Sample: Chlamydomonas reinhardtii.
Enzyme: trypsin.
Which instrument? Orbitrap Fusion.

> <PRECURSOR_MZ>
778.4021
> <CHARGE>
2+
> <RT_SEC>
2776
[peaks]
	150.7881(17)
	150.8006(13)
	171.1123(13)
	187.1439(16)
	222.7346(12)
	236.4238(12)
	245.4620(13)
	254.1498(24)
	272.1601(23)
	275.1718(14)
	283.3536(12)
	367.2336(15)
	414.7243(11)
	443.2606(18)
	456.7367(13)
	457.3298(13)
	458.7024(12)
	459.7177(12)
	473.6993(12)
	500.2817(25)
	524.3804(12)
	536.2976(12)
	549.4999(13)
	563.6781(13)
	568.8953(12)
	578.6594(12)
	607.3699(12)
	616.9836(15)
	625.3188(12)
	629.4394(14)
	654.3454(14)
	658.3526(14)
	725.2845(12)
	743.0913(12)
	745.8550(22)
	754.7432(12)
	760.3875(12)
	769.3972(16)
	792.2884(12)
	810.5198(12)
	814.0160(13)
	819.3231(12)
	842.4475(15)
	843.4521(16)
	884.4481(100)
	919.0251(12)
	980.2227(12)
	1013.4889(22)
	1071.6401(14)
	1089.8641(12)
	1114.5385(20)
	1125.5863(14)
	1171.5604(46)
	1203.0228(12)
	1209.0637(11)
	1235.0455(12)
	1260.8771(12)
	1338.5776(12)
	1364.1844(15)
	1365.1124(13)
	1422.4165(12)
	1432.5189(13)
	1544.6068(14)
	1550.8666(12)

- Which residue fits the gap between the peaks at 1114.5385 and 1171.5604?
  The spacing comes out at 57.0219. That corresponds to glycine (G), residue mass 57.0215.

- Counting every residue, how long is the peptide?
  It has 17 residues.

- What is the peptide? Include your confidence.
  * VATLGTEPESAGPAGAK 99%

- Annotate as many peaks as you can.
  {"275.17": "y3 +GAK", "443.26": "y5 +PA", "500.28": "y6 +G", "658.35": "y8 +SA", "884.45": "y10 +PE", "1013.49": "y11 +E", "1114.54": "y12 +T", "1171.56": "y13 +G", "171.11": "b2 +VA", "272.16": "b3 +T", "254.15": "b3-H2O", "367.23": "b4-H2O", "654.35": "b7-H2O"}

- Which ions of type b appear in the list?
  b2 and b3.

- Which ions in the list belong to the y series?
  y3, y5, y6, y8, y10, y11, y12 and y13.